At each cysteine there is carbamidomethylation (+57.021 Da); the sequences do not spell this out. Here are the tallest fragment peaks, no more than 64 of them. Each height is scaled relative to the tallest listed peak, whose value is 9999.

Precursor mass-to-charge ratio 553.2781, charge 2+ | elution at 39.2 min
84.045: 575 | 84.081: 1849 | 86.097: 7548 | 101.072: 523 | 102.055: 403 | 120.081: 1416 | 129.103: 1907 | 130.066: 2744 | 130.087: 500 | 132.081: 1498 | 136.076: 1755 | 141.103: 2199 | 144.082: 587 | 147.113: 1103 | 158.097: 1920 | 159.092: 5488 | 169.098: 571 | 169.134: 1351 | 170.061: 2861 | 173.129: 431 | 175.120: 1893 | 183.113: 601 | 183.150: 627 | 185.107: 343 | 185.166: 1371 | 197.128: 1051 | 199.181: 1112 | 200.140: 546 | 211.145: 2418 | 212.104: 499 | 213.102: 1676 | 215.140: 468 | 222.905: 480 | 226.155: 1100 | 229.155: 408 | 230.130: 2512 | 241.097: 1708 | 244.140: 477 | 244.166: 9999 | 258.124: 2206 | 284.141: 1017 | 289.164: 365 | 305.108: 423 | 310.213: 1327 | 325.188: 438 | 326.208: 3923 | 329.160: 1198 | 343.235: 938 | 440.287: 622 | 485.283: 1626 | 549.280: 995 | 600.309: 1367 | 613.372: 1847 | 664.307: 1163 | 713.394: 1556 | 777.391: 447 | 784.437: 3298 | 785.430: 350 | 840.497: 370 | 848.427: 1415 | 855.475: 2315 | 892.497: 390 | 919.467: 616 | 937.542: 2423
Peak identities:
| m/z | ion |
|---|---|
| 86.097 | immonium L/I |
| 159.092 | immonium W |
| 175.120 | y1 |
| 230.130 | a2 |
| 258.124 | b2 |
| 289.164 | y2 |
| 329.160 | b3 |
| 485.283 | y4-CH4SO |
| 549.280 | y4 |
| 600.309 | y5-CH4SO |
| 664.307 | y5 |
| 713.394 | y6-CH4SO |
| 777.391 | y6 |
| 848.427 | y7 |
| 919.467 | y8 |
Interpretation: WAALDM(+15.99)INR (0.99)
Formula: C48H76N14O14S
Precursor error: +2.7 ppm
Matched intensity: 31%
Bonds covered: 7 of 8
From protein: Acetyl-CoA hydrolase (SMACR_09176, A0A8S8ZFY2)
Residues: 88-96
Precursor neutral mass: 1104.542 Da
Order not fixed by the main ion series: M6-I7

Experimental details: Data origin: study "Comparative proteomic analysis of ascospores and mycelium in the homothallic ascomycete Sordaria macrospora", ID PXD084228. The sample was obtained from Sordaria macrospora. The sample: genotype: wild type; medium: SWG medium. Protein cleavage by trypsin. Fragmentation was carried out by HCD, with Q Exactive HF as the instrument.